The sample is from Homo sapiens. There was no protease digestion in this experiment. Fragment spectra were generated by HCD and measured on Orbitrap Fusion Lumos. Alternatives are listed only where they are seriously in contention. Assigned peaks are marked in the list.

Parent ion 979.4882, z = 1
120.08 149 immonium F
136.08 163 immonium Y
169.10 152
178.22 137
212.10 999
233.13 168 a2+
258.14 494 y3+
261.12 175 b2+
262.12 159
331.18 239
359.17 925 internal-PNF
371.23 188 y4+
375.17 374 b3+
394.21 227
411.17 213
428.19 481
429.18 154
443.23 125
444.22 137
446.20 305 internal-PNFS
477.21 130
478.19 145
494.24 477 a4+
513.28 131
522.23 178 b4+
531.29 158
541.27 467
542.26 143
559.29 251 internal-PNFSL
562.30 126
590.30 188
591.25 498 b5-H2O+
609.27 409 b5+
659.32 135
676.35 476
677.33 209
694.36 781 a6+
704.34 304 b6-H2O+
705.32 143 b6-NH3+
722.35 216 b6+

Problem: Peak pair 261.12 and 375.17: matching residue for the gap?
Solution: That is a gap of 114.05, so it matches asparagine (N) (residue mass 114.04).

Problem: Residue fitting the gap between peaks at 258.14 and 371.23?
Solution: Delta = 113.09; match: leucine or isoleucine (L/I) (residue mass 113.08).

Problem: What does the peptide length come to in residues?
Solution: It has 9 residues.

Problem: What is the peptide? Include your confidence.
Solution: YPNFSLPAA
Match probability: 99%

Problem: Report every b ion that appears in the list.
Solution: b2, b3, b4, b5 and b6.

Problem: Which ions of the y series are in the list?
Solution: y3 and y4.

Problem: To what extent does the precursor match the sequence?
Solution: With a calculated m/z of 979.4884, the error comes to -0.2 ppm.

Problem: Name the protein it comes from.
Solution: Nuclear pore complex protein Nup153 (NUP153, P49790), residues 427 to 435.